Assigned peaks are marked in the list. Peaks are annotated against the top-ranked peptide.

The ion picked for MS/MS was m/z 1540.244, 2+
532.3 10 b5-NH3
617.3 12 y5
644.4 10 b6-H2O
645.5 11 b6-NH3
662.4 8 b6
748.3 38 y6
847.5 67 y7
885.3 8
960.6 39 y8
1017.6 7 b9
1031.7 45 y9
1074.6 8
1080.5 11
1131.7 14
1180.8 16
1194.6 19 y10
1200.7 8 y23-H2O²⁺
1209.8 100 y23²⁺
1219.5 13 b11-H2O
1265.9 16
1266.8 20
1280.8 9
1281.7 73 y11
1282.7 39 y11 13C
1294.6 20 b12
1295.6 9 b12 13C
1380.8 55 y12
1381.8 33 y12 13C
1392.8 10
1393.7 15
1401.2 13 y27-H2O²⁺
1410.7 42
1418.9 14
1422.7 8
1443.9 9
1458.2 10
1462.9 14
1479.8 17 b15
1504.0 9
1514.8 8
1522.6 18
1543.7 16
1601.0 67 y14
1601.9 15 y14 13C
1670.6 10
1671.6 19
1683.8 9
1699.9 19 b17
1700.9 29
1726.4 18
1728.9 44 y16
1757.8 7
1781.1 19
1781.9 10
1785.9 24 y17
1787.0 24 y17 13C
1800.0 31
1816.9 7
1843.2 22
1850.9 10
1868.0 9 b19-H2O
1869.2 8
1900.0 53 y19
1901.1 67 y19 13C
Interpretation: FISSNIPEEYGGGGAGYVSYAIVMEEIAR
Confidence in the match: near certain
Modifications: none; Formula: C138H207N33O45S; Bond coverage: 14 of 28; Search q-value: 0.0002; Protein: Acyl-CoA dehydrogenase, short-chain specific (acdB, Q188I5); Protein positions: 48-76; Observed mass: 3078.473 Da

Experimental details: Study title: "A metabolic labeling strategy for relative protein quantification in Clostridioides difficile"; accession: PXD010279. The material is from Clostridioides difficile 630. Sample details: strain: 630Δerm; material: cells; extract: cytosolic protein fraction; medium: brain heart infusion (BHI) complex medium; time: late exponential phase; internal standard: 15N-labelled cells grown on 15N-CDCM. Protein cleavage by trypsin. Acquired on LTQ Orbitrap Velos with CID. The fragment scans are low resolution (about ±0.5 m/z).